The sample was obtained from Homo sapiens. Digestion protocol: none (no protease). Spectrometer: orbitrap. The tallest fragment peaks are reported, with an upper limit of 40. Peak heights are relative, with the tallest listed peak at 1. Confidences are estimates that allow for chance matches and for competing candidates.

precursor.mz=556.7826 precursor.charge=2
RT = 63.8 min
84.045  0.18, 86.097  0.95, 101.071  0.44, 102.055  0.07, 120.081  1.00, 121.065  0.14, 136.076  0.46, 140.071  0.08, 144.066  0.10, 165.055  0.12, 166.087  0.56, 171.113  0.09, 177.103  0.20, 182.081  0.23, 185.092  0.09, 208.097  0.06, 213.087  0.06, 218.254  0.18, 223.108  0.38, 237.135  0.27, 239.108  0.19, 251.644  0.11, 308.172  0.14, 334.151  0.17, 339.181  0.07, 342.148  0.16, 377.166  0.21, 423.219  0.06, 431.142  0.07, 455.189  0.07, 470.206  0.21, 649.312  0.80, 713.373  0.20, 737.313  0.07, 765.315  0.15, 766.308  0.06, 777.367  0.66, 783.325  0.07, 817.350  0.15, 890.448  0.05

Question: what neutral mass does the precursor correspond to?
1111.551 Da [(m/z − 1.00728) × 2].

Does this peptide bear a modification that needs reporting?
Yes, namely oxidation on M6.

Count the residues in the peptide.
A total of 10 residues.

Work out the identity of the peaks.
y1+ +F = 166.087, y2+ +G = 223.108, b2+ +VH = 237.135, b3+ +A = 308.172, b5++ +PP = 251.644, b6+ +M(+15.99) = 649.312, b7+ +Q = 777.367, b8+ +L = 890.448, b7-CH4SO+ = 713.373, internal LG = 171.113, internal PPM(+15.99) = 342.148, internal PPM(+15.99)Q = 470.206, immonium Q-NH3 = 84.045, immonium L/I = 86.097, immonium Q = 101.071, immonium F = 120.081

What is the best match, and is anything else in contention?
- VHAPPM(+15.99)QLGF (confidence 0.99)